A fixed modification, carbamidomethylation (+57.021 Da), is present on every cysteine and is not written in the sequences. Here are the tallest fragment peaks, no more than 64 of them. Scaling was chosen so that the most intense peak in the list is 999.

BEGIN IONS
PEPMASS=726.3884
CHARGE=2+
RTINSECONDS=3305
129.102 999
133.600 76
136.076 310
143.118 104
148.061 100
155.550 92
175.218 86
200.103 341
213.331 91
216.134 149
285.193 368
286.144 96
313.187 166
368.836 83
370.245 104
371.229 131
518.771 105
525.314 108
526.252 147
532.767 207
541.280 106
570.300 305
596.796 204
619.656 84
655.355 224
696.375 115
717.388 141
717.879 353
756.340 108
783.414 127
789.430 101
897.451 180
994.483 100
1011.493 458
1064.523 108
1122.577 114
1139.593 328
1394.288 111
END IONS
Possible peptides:
* AAGIKNNSNGHQLK: 99%
Mods: none
Formula: C60H102N22O20
Calculated mass: 1450.7641 Da
Intensity explained: 73%
Cleavages seen: 10 of 13
Residues whose order the peaks leave open: N9-G10, L13-K14
Annotated peaks: y1-H2O (129.102); b3 (200.103); a4 (285.193); b4 (313.187); y3-H2O (370.245); y3-NH3 (371.229); y4 (525.314); b11++ (532.767); y10++ (570.300); b12++ (596.796); y12++ (655.355); y6 (696.375); prec-H2O++ (717.388); prec-NH3++ (717.879); y7 (783.414); y8 (897.451); y9-NH3 (994.483); y9 (1011.493); b11 (1064.523); y10-NH3 (1122.577); y10 (1139.593)

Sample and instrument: Digestion protease: Asp-N. Recorded with HCD fragmentation (instrument: Orbitrap Exploris 480).